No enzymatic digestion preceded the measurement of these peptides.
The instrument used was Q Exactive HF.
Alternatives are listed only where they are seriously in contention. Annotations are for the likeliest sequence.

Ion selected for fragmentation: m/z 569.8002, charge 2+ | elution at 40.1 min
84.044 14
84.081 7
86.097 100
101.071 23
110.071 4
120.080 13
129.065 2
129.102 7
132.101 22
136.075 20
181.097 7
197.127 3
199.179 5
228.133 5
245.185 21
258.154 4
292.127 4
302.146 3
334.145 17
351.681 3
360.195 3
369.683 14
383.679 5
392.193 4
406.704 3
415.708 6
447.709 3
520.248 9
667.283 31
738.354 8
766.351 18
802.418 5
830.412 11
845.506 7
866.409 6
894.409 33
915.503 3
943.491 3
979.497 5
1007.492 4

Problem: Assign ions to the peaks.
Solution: {"imm(L/I)": 86.097, "b7": 894.409, "b5": 667.283, "imm(Q)": 101.071, "y1": 132.101, "y2": 245.185, "b6": 766.351, "b5 2+": 334.145, "imm(Q-NH3)": 84.044, "imm(F)": 120.080, "b7-CH4SO": 830.412, "b4": 520.248, "a6": 738.354, "a7": 866.409, "a8": 979.497, "int. VQ": 228.133, "b6 2+": 383.679, "b8": 1007.492, "b2": 258.154, "b8-CH4SO": 943.491, "b7 2+": 447.709}

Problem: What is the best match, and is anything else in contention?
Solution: {"TRFDM(+15.99)VQLI": "99%"}

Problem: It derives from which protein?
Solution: Serine/threonine-protein kinase A-Raf (ARAF, P10398), residues 399 to 407.

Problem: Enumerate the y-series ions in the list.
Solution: y1 and y2.

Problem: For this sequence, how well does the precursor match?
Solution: The error is +0.5 ppm, given a calculated m/z of 569.7999.